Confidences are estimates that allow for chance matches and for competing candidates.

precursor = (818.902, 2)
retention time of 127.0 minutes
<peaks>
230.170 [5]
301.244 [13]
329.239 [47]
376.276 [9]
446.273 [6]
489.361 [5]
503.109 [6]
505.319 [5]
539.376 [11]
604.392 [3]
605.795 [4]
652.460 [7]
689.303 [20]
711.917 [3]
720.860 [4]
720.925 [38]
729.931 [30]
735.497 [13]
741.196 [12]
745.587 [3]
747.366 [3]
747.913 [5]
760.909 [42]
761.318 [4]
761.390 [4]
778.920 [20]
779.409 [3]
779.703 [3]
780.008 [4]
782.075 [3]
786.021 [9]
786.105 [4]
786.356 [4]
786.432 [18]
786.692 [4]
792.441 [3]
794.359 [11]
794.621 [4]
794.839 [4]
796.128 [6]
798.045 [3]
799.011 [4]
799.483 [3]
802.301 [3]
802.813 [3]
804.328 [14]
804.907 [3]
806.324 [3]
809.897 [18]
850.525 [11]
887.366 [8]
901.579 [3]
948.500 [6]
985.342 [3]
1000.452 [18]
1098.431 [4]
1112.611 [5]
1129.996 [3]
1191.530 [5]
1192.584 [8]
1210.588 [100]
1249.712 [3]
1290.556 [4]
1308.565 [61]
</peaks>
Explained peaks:
intact tag 230.170
a1+ 301.244
b1+ 329.239
y4+ 446.273
b3+ 539.376
y10-H3PO4++ 605.795
b4+ 652.460
y5+ 689.303
b5-H3PO4+ 735.497
y6+ 804.328
p-H2O++ 809.897
b6-H3PO4+ 850.525
y7-H3PO4+ 887.366
b6+ 948.500
y7+ 985.342
y8-H3PO4+ 1000.452
y8+ 1098.431
b7+ 1191.530
y10-H3PO4+ 1210.588
y10-H2O+ 1290.556
y10+ 1308.565
Top hit: (tmt)-VPILT(ph)DY(ph)VATR
Probability correct: 0.99
Calculated monoisotopic mass: 1635.7877 Da; Bonds covered: 6 of 10; Protein: Mitogen-activated protein kinase (PF3D7_1431500, Q8ILF0); Species: Plasmodium falciparum; Precursor neutral mass: 1635.789 Da; Order taken from the database: P2-I3, V8-R11

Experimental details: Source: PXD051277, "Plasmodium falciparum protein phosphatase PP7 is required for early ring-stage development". Material from Plasmodium falciparum 3D7 was analysed. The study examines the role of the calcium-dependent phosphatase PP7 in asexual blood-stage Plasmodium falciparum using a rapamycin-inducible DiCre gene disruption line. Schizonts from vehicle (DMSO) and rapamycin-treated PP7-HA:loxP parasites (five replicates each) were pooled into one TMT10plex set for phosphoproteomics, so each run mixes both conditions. The sample: strain: 3D7 DiCre PP7-HA:loxP; material: schizonts (saponin-lysed parasite pellet); medium: RPMI 1640 with Albumax II in human erythrocytes; extract: SMOAC phosphopeptide enrichment, basic reversed-phase fractionation; tmt channels: vehicle (DMSO) vs rapamycin-induced PP7 disruption, 5 each; fraction: fraction 4. Enzyme: trypsin. The fragmentation method was CID, and the measurements were made on Orbitrap Eclipse.